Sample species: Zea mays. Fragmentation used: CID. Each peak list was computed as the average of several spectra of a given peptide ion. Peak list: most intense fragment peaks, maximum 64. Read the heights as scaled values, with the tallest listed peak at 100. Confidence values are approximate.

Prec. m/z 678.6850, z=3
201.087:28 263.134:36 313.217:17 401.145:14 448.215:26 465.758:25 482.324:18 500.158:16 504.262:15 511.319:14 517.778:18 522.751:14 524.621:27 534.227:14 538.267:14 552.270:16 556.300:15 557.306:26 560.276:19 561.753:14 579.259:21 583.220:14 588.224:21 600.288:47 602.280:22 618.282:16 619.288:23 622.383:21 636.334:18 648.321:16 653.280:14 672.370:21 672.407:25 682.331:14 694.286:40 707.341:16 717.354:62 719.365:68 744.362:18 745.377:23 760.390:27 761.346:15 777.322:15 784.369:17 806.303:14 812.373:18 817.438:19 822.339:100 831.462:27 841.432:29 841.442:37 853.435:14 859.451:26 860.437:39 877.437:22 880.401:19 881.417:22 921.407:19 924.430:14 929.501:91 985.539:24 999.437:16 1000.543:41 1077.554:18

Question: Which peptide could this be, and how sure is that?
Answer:
  YVQGMNEVLAPLYYVFK	0.99

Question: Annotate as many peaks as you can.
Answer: b2 = 263.134, b4 = 448.215, y4 = 556.300, y9^2 = 557.306, b5 = 579.259, PLYYV internal = 636.334, y5 = 719.365, b7 = 822.339, y15-H2O^2 = 877.437, b8 = 921.407, y7 = 929.501, y8 = 1000.543